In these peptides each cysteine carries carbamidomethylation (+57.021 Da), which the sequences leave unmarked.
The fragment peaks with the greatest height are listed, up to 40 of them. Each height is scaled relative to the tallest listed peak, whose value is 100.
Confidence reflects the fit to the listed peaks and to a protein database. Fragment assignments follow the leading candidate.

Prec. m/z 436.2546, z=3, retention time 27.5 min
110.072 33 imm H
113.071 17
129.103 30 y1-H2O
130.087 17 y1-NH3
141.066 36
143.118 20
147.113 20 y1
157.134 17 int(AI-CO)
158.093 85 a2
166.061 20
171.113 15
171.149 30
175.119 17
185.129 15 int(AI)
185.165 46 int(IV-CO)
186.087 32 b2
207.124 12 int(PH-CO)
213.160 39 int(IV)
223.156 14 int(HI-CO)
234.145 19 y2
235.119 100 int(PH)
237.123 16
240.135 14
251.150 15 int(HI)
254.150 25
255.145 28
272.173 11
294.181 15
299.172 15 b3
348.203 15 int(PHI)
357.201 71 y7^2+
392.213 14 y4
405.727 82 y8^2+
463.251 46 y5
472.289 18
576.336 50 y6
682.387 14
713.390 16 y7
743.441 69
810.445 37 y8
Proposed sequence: NAIVVPHIASASK (near certain)
Mods: none
Mass error: +1.1 ppm
Explained intensity: 70%
Observed mass: 1305.742 Da
Stretches of unproven order: N1-A2, S10-A11

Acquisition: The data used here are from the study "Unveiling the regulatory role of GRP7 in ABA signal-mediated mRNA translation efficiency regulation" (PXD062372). Organism of origin: Arabidopsis thaliana. Sample conditions: material: seedlings, 3 days old; strain: Col-0; genotype: pACTIN2::FLAG-eL18y transgenic; extract: anti-FLAG immunoprecipitate; method: in-gel digest, nanoLC-MS/MS Q Exactive. The digesting enzyme was trypsin. Fragmented using HCD.